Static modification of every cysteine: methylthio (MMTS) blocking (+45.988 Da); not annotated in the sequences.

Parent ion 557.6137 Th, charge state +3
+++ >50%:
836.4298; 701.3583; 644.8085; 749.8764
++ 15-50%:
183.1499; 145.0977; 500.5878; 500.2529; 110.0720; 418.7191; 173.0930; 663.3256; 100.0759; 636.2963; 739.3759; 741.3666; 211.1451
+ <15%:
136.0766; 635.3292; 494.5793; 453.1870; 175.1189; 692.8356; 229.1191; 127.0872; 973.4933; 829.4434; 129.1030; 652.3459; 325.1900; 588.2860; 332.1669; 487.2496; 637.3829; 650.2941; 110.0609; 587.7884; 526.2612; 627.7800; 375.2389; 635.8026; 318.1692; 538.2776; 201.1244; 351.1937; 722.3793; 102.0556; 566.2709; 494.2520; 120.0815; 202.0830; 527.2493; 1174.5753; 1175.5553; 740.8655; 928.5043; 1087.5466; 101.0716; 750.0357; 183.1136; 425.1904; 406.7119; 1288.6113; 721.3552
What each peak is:
  175.1189 y1 +R
  375.2389 y3 +SI
  652.3459 y5 +YN
  739.3759 y6 +S
  836.4298 y7 +P
  418.7191 y7 2+
  973.4933 y8 +H
  487.2496 y8 2+
  1087.5466 y9 +N
  1174.5753 y10 +S
  587.7884 y10 2+
  1288.6113 y11 +N
  644.8085 y11 2+
  701.3583 y12 2+ +L
  749.8764 y13 2+ +P
  500.2529 y13 3+
  173.0930 b2 +AT
  635.8026 y11-H2O 2+
  636.2963 y11-NH3 2+
  692.8356 y12-NH3 2+
  740.8655 y13-H2O 2+
  741.3666 y13-NH3 2+
  145.0977 a2
  183.1136 int(SI-H2O)
  183.1499 int(PL-CO)
  201.1244 int(SI)
  202.0830 int(NS)
  211.1451 int(PL)
  325.1900 int(PLN)
  453.1870 int(NSNH)
  663.3256 int(PLNSNH)
  110.0720 imm H
  136.0766 imm Y
  500.5878 y13 3+ isotope
  588.2860 y10 2+ isotope
Best candidate: ATPLNSNHPSYNSIR
Reliability: almost certain, 99%
Close rivals: none found
Chemical formula: C71H111N23O24
Calculated monoisotopic mass: 1669.8172 Da
Precursor error: +1.2 ppm
Bonds covered: 11 of 14
Species: Saccharomyces cerevisiae
Measured neutral mass: 1669.819 Da

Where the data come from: Material from Saccharomyces cerevisiae was analysed. Sample details: material: mitochondria; method: Orbitrap Exploris 480, DDA positive mode. For digestion, trypsin was used.